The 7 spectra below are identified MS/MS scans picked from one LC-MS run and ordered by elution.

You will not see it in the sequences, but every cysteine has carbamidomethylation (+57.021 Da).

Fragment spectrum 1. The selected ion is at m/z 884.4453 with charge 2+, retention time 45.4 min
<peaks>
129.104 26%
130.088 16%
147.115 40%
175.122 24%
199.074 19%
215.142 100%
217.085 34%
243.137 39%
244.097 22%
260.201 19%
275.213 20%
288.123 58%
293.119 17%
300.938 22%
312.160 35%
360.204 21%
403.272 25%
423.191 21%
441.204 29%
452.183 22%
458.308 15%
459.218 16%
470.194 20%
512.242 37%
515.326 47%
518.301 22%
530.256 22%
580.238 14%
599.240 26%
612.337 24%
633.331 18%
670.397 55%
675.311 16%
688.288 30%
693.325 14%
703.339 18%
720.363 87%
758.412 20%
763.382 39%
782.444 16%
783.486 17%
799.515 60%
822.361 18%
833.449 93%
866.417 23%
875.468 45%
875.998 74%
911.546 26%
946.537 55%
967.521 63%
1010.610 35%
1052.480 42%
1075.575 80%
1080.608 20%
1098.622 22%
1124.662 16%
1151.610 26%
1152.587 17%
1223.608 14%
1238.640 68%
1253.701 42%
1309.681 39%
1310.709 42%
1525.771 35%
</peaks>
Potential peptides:
1) EISEAYEILSDDQKK (99%)
Ion assignments:
<peaks>
129.104 26% y1-H2O
130.088 16% y1-NH3
147.115 40% y1
175.122 24% none
199.074 19% SE-H2O internal
215.142 100% a2
217.085 34% SE internal
243.137 39% b2
244.097 22% DQ internal
260.201 19% none
275.213 20% y2
288.123 58% SEA internal
293.119 17% YE internal
300.938 22% none
312.160 35% b3-H2O
360.204 21% none
403.272 25% y3
423.191 21% none
441.204 29% b4-H2O
452.183 22% none
458.308 15% none
459.218 16% b4
470.194 20% none
512.242 37% b5-H2O
515.326 47% none
518.301 22% y4
530.256 22% b5
580.238 14% none
599.240 26% none
612.337 24% none
633.331 18% y5
670.397 55% none
675.311 16% b6-H2O
688.288 30% none
693.325 14% b6
703.339 18% y6-NH3
720.363 87% y6
758.412 20% none
763.382 39% y13^2+
782.444 16% none
783.486 17% none
799.515 60% none
822.361 18% b7
833.449 93% y7
866.417 23% none
875.468 45% none
875.998 74% none
911.546 26% none
946.537 55% y8
967.521 63% none
1010.610 35% none
1052.480 42% none
1075.575 80% y9
1080.608 20% none
1098.622 22% none
1124.662 16% none
1151.610 26% none
1152.587 17% none
1223.608 14% none
1238.640 68% y10
1253.701 42% none
1309.681 39% y11
1310.709 42% none
1525.771 35% y13
</peaks>

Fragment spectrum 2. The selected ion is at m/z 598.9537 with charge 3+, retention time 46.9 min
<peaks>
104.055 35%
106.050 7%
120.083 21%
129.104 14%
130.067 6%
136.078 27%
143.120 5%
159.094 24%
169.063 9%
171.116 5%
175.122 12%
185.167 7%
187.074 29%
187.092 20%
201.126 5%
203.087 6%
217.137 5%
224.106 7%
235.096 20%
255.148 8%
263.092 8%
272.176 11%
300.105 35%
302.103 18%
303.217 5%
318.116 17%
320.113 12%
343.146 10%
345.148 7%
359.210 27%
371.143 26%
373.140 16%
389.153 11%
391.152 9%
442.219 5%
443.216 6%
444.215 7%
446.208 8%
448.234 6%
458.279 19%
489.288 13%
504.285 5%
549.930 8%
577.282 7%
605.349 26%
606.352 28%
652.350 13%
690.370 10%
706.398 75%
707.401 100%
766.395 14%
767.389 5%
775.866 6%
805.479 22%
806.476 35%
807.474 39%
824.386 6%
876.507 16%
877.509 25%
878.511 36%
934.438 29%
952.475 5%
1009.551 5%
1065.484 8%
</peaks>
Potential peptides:
1) FPGYQSYWNYADRK (90%)
Ion assignments:
<peaks>
104.055 35% none
106.050 7% none
120.083 21% imm. F
129.104 14% y1-H2O
130.067 6% none
136.078 27% imm. Y
143.120 5% none
159.094 24% imm. W
169.063 9% none
171.116 5% none
175.122 12% none
185.167 7% none
187.074 29% none
187.092 20% none
201.126 5% none
203.087 6% none
217.137 5% a2
224.106 7% none
235.096 20% none
255.148 8% none
263.092 8% none
272.176 11% none
300.105 35% none
302.103 18% none
303.217 5% y2
318.116 17% none
320.113 12% none
343.146 10% none
345.148 7% none
359.210 27% none
371.143 26% none
373.140 16% none
389.153 11% none
391.152 9% none
442.219 5% none
443.216 6% none
444.215 7% none
446.208 8% none
448.234 6% none
458.279 19% none
489.288 13% y4
504.285 5% none
549.930 8% y13^3+
577.282 7% none
605.349 26% none
606.352 28% none
652.350 13% y5
690.370 10% none
706.398 75% none
707.401 100% none
766.395 14% y6
767.389 5% none
775.866 6% y12^2+
805.479 22% none
806.476 35% none
807.474 39% none
824.386 6% y13^2+
876.507 16% none
877.509 25% none
878.511 36% none
934.438 29% none
952.475 5% y7
1009.551 5% none
1065.484 8% none
</peaks>
Further peaks fit a co-eluting peptide: MMEDLEWSR (2+), giving y1 175.122, b2 263.092, y3 448.234, y4 577.282, y5 690.370, y7 934.438, y8 1065.484

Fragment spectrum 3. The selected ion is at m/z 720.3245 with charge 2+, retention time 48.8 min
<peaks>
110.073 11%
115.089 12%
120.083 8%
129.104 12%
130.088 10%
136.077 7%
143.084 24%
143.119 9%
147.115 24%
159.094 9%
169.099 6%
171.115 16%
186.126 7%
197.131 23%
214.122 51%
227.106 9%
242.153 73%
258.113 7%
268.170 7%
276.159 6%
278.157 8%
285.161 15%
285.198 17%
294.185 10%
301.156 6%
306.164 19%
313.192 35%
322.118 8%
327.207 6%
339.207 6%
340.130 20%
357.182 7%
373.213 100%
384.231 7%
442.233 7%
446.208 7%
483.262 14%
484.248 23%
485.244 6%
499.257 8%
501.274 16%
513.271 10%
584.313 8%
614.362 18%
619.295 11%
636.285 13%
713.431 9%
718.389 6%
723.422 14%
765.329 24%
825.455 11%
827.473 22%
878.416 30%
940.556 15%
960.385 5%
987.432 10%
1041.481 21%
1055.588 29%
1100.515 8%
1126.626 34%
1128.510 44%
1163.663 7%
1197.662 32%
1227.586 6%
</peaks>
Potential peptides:
1) SDHLDDYNWFK (90%)
Ion assignments:
<peaks>
110.073 11% imm. H
115.089 12% none
120.083 8% imm. F
129.104 12% y1-H2O
130.088 10% y1-NH3
136.077 7% imm. Y
143.084 24% none
143.119 9% none
147.115 24% y1
159.094 9% imm. W
169.099 6% none
171.115 16% none
186.126 7% none
197.131 23% none
214.122 51% none
227.106 9% none
242.153 73% none
258.113 7% none
268.170 7% none
276.159 6% none
278.157 8% none
285.161 15% none
285.198 17% none
294.185 10% y2
301.156 6% none
306.164 19% none
313.192 35% none
322.118 8% b3-H2O
327.207 6% none
339.207 6% none
340.130 20% b3
357.182 7% none
373.213 100% none
384.231 7% none
442.233 7% none
446.208 7% none
483.262 14% none
484.248 23% none
485.244 6% none
499.257 8% none
501.274 16% none
513.271 10% none
584.313 8% none
614.362 18% none
619.295 11% y9^2+
636.285 13% none
713.431 9% none
718.389 6% none
723.422 14% none
765.329 24% none
825.455 11% none
827.473 22% none
878.416 30% none
940.556 15% none
960.385 5% b8
987.432 10% y7
1041.481 21% none
1055.588 29% none
1100.515 8% y8
1126.626 34% none
1128.510 44% none
1163.663 7% none
1197.662 32% none
1227.586 6% none
</peaks>

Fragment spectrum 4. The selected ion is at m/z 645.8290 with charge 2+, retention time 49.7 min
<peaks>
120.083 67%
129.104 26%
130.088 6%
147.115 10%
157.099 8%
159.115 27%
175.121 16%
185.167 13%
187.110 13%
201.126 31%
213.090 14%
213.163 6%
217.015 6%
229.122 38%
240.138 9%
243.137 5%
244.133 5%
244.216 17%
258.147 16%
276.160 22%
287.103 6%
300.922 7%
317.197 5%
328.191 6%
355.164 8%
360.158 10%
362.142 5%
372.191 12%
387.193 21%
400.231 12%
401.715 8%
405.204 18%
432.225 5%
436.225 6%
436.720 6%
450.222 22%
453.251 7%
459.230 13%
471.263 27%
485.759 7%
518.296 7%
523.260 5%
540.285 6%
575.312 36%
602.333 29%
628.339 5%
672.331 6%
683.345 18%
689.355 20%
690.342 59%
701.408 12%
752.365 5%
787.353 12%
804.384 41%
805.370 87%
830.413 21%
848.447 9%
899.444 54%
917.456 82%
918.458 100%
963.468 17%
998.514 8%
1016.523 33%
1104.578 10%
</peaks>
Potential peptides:
1) DLVDM(+15.99)VGLDAAR (90%)
Ion assignments:
<peaks>
120.083 67% none
129.104 26% none
130.088 6% none
147.115 10% none
157.099 8% none
159.115 27% none
175.121 16% y1
185.167 13% none
187.110 13% none
201.126 31% a2
213.090 14% none
213.163 6% none
217.015 6% none
229.122 38% b2
240.138 9% none
243.137 5% none
244.133 5% none
244.216 17% none
258.147 16% none
276.160 22% none
287.103 6% none
300.922 7% none
317.197 5% y3
328.191 6% b3
355.164 8% none
360.158 10% none
362.142 5% none
372.191 12% none
387.193 21% none
400.231 12% none
401.715 8% none
405.204 18% none
432.225 5% y4
436.225 6% none
436.720 6% none
450.222 22% none
453.251 7% none
459.230 13% none
471.263 27% none
485.759 7% none
518.296 7% none
523.260 5% y10-NH3^2+
540.285 6% none
575.312 36% none
602.333 29% y6
628.339 5% none
672.331 6% none
683.345 18% none
689.355 20% none
690.342 59% none
701.408 12% y7
752.365 5% none
787.353 12% none
804.384 41% none
805.370 87% none
830.413 21% none
848.447 9% y8
899.444 54% none
917.456 82% none
918.458 100% none
963.468 17% y9
998.514 8% none
1016.523 33% none
1104.578 10% none
</peaks>
Further peaks fit a co-eluting peptide: VGDKAPDFSVLDNGLEEK (3+), giving y1 147.115, b2 157.099, y2 276.160, y3 405.204, b5 471.263, y5 575.312, b7 683.345, y6 689.355, y7 804.384, b8 830.413, b10 1016.523

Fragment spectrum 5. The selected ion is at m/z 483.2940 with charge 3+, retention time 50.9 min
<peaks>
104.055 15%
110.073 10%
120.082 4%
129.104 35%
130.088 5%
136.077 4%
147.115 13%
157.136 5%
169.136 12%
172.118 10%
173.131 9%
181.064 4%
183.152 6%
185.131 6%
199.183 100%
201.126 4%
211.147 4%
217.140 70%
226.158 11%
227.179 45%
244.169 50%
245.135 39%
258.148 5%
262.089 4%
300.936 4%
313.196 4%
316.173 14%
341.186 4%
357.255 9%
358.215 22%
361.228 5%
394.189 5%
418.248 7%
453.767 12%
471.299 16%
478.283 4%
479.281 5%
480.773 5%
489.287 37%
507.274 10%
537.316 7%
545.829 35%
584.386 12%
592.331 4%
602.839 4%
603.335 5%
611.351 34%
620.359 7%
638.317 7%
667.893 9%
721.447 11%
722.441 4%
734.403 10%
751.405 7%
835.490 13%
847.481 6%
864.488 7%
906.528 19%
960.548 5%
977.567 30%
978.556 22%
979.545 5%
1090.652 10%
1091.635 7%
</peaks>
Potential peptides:
1) ILMLAANHILNPK (99%)
Ion assignments:
<peaks>
104.055 15% imm. M
110.073 10% imm. H
120.082 4% none
129.104 35% y1-H2O
130.088 5% y1-NH3
136.077 4% none
147.115 13% y1
157.136 5% LA-CO internal
169.136 12% none
172.118 10% none
173.131 9% none
181.064 4% none
183.152 6% none
185.131 6% LA internal
199.183 100% a2
201.126 4% none
211.147 4% none
217.140 70% LM-CO internal
226.158 11% y2-H2O
227.179 45% b2
244.169 50% y2
245.135 39% LM internal
258.148 5% none
262.089 4% none
300.936 4% none
313.196 4% none
316.173 14% MLA internal
341.186 4% y3-NH3
357.255 9% none
358.215 22% b3
361.228 5% y6^2+
394.189 5% AANH internal
418.248 7% y7^2+
453.767 12% y8^2+
471.299 16% b4
478.283 4% NHIL internal
479.281 5% none
480.773 5% b9-NH3^2+
489.287 37% b9^2+
507.274 10% none
537.316 7% b10-NH3^2+
545.829 35% b10^2+
584.386 12% y5
592.331 4% none
602.839 4% y11-NH3^2+
603.335 5% y11-NH3^2+ iso1
611.351 34% y11^2+
620.359 7% none
638.317 7% none
667.893 9% y12^2+
721.447 11% y6
722.441 4% none
734.403 10% none
751.405 7% none
835.490 13% y7
847.481 6% none
864.488 7% b8
906.528 19% y8
960.548 5% b9-NH3
977.567 30% b9
978.556 22% none
979.545 5% none
1090.652 10% b10
1091.635 7% none
</peaks>

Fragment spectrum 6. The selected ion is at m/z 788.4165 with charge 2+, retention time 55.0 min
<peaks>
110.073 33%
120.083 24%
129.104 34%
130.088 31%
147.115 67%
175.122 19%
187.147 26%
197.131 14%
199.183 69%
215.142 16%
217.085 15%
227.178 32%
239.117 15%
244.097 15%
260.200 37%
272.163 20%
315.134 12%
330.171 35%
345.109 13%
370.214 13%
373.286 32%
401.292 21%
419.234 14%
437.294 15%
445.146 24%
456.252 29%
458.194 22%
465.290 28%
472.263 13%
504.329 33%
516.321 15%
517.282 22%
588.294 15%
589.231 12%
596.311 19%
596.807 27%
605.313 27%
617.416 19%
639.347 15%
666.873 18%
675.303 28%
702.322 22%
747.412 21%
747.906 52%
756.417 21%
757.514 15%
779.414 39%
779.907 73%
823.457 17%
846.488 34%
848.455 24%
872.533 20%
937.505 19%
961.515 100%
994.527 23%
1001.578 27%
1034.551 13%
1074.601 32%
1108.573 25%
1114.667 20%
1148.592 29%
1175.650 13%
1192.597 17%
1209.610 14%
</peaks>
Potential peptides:
1) QDAM(+15.99)LEDLKDLLR (99%)
Ion assignments:
<peaks>
110.073 33% none
120.083 24% none
129.104 34% none
130.088 31% none
147.115 67% none
175.122 19% y1
187.147 26% none
197.131 14% none
199.183 69% none
215.142 16% none
217.085 15% none
227.178 32% none
239.117 15% none
244.097 15% b2
260.200 37% none
272.163 20% none
315.134 12% b3
330.171 35% none
345.109 13% none
370.214 13% none
373.286 32% none
401.292 21% y3
419.234 14% none
437.294 15% none
445.146 24% b4-NH3
456.252 29% none
458.194 22% none
465.290 28% none
472.263 13% none
504.329 33% none
516.321 15% y4
517.282 22% none
588.294 15% none
589.231 12% none
596.311 19% none
596.807 27% none
605.313 27% none
617.416 19% none
639.347 15% none
666.873 18% y11^2+
675.303 28% none
702.322 22% none
747.412 21% none
747.906 52% none
756.417 21% p-CH4SO^2+
757.514 15% none
779.414 39% p-H2O^2+
779.907 73% p-NH3^2+
823.457 17% none
846.488 34% none
848.455 24% none
872.533 20% y7
937.505 19% none
961.515 100% none
994.527 23% none
1001.578 27% y8
1034.551 13% none
1074.601 32% none
1108.573 25% none
1114.667 20% y9
1148.592 29% none
1175.650 13% none
1192.597 17% none
1209.610 14% none
</peaks>
Further peaks fit a co-eluting peptide: TDLVNSVAEATELSK (2+), giving y1 147.115, b2 217.085, b3 330.171, y8 848.455, y10 1034.551, y11 1148.592

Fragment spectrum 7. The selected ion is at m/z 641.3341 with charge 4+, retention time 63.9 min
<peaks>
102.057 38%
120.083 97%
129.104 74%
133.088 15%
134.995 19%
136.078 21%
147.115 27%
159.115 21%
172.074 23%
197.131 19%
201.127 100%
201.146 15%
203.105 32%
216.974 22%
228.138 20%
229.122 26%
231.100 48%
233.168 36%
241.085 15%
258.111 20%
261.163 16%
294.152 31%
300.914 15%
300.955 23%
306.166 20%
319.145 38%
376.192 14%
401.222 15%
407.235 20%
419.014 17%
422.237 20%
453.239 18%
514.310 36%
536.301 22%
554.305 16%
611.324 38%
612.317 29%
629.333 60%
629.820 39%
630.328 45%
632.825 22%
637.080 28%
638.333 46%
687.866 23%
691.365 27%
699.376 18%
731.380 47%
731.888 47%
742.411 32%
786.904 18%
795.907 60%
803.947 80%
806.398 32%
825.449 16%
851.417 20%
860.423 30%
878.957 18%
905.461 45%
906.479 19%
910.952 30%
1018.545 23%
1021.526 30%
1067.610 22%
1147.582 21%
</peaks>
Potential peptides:
1) DLKNGTLTEESVQEIVDHFIM(+15.99)K (99%)
Ion assignments:
<peaks>
102.057 38% imm. E
120.083 97% imm. F
129.104 74% y1-H2O
133.088 15% none
134.995 19% none
136.078 21% none
147.115 27% y1
159.115 21% none
172.074 23% NG internal
197.131 19% none
201.127 100% a2
201.146 15% none
203.105 32% TE-CO internal
216.974 22% none
228.138 20% VQ internal
229.122 26% b2
231.100 48% TE internal
233.168 36% FI-CO internal
241.085 15% none
258.111 20% QE internal
261.163 16% FI internal
294.152 31% y2
300.914 15% none
300.955 23% none
306.166 20% b6-H2O^2+
319.145 38% none
376.192 14% none
401.222 15% none
407.235 20% y3
419.014 17% none
422.237 20% b8^2+
453.239 18% y7^2+
514.310 36% none
536.301 22% none
554.305 16% y4
611.324 38% b6-H2O
612.317 29% b6-NH3
629.333 60% b6
629.820 39% y10-NH3^2+
630.328 45% none
632.825 22% none
637.080 28% p-NH3^4+
638.333 46% y10^2+
687.866 23% y11^2+
691.365 27% y5
699.376 18% none
731.380 47% y12^2+
731.888 47% y12^2+ iso1
742.411 32% b7
786.904 18% y13-H2O^2+
795.907 60% y13^2+
803.947 80% none
806.398 32% y6
825.449 16% b8-H2O
851.417 20% y14-H2O^2+
860.423 30% y14^2+
878.957 18% b16^2+
905.461 45% y7
906.479 19% none
910.952 30% y15^2+
1018.545 23% y8
1021.526 30% none
1067.610 22% none
1147.582 21% y9
</peaks>

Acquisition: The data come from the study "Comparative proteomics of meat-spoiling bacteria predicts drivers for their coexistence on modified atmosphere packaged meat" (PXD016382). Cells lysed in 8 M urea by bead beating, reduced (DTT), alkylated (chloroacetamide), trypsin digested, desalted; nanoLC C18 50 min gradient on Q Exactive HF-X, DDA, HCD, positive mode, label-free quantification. The sample: material: bacterial cells; medium: meat simulation medium; time: exponential growth phase. Digestion protease: trypsin. Acquisition: HCD on Q Exactive HF-X.